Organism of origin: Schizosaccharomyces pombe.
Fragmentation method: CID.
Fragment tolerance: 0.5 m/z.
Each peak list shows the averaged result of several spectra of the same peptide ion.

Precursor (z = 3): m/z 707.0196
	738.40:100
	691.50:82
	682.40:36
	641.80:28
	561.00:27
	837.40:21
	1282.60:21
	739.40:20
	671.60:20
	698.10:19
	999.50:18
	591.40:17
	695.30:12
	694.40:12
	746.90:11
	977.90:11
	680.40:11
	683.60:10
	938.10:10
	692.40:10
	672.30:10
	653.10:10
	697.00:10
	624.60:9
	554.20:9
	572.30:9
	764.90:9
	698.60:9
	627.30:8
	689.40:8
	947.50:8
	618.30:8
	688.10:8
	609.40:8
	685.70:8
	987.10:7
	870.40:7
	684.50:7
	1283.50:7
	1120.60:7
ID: LITIDAEQDPDAVFEDTVK
Probability correct: 0.90
Modifications: none
Elemental formula: C93H147N21O35
Intensity explained: 65%
Backbone bonds with an ion: 8 of 18
Protein match: Uridylate kinase (SPCC1795.05c, O59771)
Species: Schizosaccharomyces pombe
Assigned peaks: y5+ 591.40; y6+ 738.40; y7+ 837.40; y10+ 1120.60; y10++ 561.00; y11++ 618.30; y12++ 682.40; y13++ 746.90; b6+ 627.30; b9+ 999.50; b12+ 1282.60; b12++ 641.80; b13++ 691.50; b14++ 764.90; b18++ 987.10; y6+ M+1 739.40; b12+ M+1 1283.50